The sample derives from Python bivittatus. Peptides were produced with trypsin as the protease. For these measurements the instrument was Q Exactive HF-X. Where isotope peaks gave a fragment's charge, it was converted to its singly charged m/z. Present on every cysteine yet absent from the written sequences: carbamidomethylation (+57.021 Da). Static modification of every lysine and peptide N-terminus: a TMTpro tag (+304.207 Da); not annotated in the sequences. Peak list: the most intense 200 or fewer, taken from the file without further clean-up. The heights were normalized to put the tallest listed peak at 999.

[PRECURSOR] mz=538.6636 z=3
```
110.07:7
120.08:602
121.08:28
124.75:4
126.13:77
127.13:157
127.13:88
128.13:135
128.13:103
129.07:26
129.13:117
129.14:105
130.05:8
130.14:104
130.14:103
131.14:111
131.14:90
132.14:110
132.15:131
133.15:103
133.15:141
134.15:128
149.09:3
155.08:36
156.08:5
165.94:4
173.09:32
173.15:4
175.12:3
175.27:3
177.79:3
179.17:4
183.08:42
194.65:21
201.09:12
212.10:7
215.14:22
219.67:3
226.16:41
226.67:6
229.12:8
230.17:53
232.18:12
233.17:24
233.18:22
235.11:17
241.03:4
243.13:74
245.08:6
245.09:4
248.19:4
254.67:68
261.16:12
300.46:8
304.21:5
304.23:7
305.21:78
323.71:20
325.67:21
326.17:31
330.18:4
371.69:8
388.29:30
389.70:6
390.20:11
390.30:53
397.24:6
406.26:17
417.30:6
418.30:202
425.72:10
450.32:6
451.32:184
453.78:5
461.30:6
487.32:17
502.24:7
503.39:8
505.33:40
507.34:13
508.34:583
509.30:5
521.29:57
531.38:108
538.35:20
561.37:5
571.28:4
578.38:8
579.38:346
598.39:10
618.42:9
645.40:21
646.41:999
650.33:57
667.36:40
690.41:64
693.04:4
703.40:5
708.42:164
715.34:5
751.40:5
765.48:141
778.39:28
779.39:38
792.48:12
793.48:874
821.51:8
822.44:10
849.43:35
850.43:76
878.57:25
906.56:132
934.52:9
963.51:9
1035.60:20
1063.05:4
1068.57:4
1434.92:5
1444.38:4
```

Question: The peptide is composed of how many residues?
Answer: It contains 9 residues.

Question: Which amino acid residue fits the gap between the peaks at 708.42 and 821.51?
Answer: The observed gap, 113.09, agrees with the residue mass of leucine or isoleucine (L/I), 113.08.

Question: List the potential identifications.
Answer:
1. LIDFLEAGK (0.99)

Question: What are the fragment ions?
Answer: 120.08: imm F | 121.08: imm F 13C | 126.13: tag reporter | 127.13: tag reporter | 127.13: tag reporter | 128.13: tag reporter | 128.13: tag reporter | 129.07: internal AG | 129.13: tag reporter | 129.14: tag reporter | 130.14: tag reporter | 130.14: tag reporter | 131.14: tag reporter | 131.14: tag reporter | 132.14: tag reporter | 132.15: tag reporter | 133.15: tag reporter | 133.15: tag reporter | 134.15: tag reporter | 173.09: internal EA-CO | 183.08: internal EA-H2O | 201.09: internal EA | 215.14: internal LE-CO | 226.16: y1++ | 226.67: y1++ 13C | 229.12: internal ID | 233.17: internal FL-CO | 243.13: internal LE | 254.67: y2++ | 261.16: internal FL | 305.21: tag ion | 390.20: internal FLE | 390.30: a1+ | 418.30: b1+ | 451.32: y1+ | 503.39: a2+ | 508.34: y2+ | 531.38: b2+ | 561.37: y3-H2O+ | 579.38: y3+ | 618.42: a3+ | 646.41: b3+ | 690.41: y4-H2O+ | 708.42: y4+ | 765.48: a4+ | 793.48: b4+ | 821.51: y5+ | 878.57: a5+ | 906.56: b5+ | 1035.60: b6+

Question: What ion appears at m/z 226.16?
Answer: m/z: 226.16 | Ion: y1++ | Description: the last residue (K), charge 2+

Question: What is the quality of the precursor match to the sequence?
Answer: The calculated m/z comes out at 538.6635, for an error of +0.3 ppm.

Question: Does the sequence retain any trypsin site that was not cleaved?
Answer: Missed sites: 0.

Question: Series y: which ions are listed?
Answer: y1, y2, y3, y4 and y5.